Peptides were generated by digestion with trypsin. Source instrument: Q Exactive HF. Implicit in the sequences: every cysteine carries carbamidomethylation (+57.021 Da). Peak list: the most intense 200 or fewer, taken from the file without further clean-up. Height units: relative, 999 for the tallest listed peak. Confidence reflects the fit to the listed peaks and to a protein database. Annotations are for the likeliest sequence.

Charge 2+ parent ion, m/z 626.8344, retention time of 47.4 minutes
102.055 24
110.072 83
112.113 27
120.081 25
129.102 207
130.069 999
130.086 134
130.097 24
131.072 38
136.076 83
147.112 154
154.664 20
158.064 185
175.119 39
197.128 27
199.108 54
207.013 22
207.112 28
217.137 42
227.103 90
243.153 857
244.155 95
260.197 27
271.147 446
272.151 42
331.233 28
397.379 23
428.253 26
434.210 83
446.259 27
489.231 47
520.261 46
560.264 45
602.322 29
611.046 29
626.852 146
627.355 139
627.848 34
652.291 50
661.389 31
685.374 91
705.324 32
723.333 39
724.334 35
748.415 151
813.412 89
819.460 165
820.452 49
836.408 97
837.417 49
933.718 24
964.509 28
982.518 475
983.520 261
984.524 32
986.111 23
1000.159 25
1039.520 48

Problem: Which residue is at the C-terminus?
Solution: Lysine (K)

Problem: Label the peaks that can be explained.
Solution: a1 at 130.069; a2 at 243.153; y9 at 982.518; b2 at 271.147; y9+i at 983.520; y1-H2O at 129.102; b1 at 158.064; y8 at 819.460; y1 at 147.112; y7 at 748.415; y1-NH3 at 130.086; a2+i at 244.155; Y immonium at 136.076; b3 at 434.210; b2+i at 272.151; a1+i at 131.072; y9+2i at 984.524; y6 at 661.389; y9-H2O at 964.509; y3 at 331.233; y2 at 260.197; y4 at 446.259; y4-H2O at 428.253

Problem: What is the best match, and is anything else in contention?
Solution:
1. [Delta:H(2)C(2)]-MIYASSKDAIK, probability 0.85
2. something unlisted, probability 0.15

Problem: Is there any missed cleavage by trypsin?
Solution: Missed cleavage count: 1; located after K7.